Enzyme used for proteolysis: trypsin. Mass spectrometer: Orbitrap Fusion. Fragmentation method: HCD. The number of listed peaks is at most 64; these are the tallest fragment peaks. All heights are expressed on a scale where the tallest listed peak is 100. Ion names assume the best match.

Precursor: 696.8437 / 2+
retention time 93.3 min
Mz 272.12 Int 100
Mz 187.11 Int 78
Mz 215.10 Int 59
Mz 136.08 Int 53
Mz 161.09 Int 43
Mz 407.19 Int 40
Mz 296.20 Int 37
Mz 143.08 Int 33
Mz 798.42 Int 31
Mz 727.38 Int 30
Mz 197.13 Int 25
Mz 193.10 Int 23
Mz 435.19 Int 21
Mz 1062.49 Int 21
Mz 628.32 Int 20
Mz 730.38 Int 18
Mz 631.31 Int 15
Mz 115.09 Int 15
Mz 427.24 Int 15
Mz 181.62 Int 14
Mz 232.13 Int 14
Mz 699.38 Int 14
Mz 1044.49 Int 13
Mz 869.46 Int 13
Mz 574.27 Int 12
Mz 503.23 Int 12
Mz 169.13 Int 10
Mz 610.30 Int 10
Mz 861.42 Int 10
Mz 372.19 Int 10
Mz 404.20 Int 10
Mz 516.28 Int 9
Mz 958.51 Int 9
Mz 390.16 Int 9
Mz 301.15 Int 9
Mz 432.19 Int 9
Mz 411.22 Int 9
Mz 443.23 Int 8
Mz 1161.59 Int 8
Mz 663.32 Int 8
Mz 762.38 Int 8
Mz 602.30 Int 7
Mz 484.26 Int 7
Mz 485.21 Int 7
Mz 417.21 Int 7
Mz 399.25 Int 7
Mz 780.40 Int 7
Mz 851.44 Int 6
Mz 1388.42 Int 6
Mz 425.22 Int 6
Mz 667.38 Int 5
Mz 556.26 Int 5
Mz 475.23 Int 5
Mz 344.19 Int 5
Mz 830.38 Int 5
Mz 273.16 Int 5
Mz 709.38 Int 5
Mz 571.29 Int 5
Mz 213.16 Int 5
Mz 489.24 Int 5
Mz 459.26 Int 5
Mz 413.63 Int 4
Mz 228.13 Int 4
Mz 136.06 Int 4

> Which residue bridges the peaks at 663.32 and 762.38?
The residue mass of valine (V) is 99.07, which matches the gap of 99.06.

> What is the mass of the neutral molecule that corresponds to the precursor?
Subtract 1.00728 from the m/z and multiply the result by 2: 1391.673 Da.

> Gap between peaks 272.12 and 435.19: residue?
The spacing of 163.07 matches tyrosine (Y), whose residue mass is 163.06.

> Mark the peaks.
136.08 Y immonium | 143.08 y2-H2O | 161.09 y2 | 169.13 internal PV-CO | 187.11 a2 | 197.13 internal PV | 215.10 b2 | 228.13 internal GVA | 232.13 y3 | 272.12 b3 | 296.20 internal PVV | 301.15 internal GSGV | 407.19 a4 | 417.21 internal VGYP | 427.24 internal PVVM | 435.19 b4 | 459.26 internal YPVV | 484.26 internal PVVMG | 631.31 b6 | 663.32 y8 | 730.38 b7 | 762.38 y9 | 861.42 b8 | 958.51 y11 | 1044.49 b11-H2O | 1062.49 b11

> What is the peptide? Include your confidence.
DVGYPVVMGSGVAAA
Conf.: 99%
Other possibilities: none close

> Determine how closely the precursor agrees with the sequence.
Error -1.9 ppm vs. calculated m/z 696.8450.

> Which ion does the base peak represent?
m/z 272.12 = b3; the first 3 residues (DVG), charge 1+.

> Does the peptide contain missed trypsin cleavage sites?
None were missed.

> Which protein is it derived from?
Serine--glyoxylate aminotransferase (AGT1, Q56YA5), residues 372 to 386; it is shared, with other genes numbering 1.